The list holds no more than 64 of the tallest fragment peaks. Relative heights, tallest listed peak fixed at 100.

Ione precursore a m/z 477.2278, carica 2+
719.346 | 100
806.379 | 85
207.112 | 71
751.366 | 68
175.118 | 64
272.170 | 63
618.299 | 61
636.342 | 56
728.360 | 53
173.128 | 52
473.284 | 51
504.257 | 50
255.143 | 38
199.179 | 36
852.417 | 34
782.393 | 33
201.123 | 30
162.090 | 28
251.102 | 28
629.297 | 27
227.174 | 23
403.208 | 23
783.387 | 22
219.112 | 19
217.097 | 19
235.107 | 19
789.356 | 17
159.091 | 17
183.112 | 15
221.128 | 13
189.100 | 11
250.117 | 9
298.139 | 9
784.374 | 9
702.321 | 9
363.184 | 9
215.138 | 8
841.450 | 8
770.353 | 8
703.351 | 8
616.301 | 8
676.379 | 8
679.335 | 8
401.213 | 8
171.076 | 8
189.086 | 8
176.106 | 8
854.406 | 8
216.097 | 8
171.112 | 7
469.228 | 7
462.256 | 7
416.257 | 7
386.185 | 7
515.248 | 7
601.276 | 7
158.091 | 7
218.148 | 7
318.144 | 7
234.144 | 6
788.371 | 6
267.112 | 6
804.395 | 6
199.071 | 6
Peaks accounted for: 175.118 y1 +R | 272.170 y2 +P | 403.208 y3 +M | 504.257 y4 +T | 618.299 y5 +N | 719.346 y6 +T | 806.379 y7 +S | 235.107 b2 +FS | 158.091 y1-17 | 255.143 y2-17 | 386.185 y3-17 | 601.276 y5-17 | 702.321 y6-17 | 788.371 y7-18 | 789.356 y7-17 | 217.097 b2-18 | 318.144 b3-18 | 207.112 a2 | 171.076 int ST-18 | 189.086 int ST | 216.097 int TN
Hits:
1) FSTNTMPR (99%)
Modifications: none
Molecular formula: C40H64N12O13S
Calculated monoisotopic mass: 952.4437 Da
Stretches of unproven order: none

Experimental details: Protease for the digest: trypsin. Analysis was carried out on Q Exactive.